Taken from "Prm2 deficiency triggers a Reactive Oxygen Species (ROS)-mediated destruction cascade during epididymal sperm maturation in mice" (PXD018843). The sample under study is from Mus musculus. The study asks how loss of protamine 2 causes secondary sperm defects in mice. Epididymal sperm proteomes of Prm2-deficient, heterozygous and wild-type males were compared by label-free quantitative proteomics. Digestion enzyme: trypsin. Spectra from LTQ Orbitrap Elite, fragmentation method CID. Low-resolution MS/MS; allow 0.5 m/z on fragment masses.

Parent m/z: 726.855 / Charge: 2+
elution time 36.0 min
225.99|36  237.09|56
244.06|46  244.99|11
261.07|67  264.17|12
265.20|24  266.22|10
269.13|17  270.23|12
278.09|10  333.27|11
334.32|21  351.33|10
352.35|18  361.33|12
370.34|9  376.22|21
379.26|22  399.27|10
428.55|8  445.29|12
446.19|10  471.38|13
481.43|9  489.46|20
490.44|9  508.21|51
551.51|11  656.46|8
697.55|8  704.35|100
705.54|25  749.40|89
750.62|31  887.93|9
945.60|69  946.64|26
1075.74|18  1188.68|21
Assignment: TYNEPVPYIDNK
Estimated probability: 99%
Alternatives: none close
PTMs: none
Theoretical neutral mass: 1451.6933 Da
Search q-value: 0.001
Species: Mus musculus
Order not shown by the fragments: T1-Y2, P5-V6, P7-Y8, N11-K12
Fragment ions: 237.09 -> a2; 261.07 -> y2; 265.20 -> b2; 351.33 -> a3; 361.33 -> b3-18; 376.22 -> y3; 379.26 -> b3; 471.38 -> y4-18; 489.46 -> y4; 490.44 -> y4 isotope; 508.21 -> b4; 704.35 -> b6; 705.54 -> b6 isotope; 749.40 -> y6; 945.60 -> y8; 946.64 -> y8 isotope; 1188.68 -> y10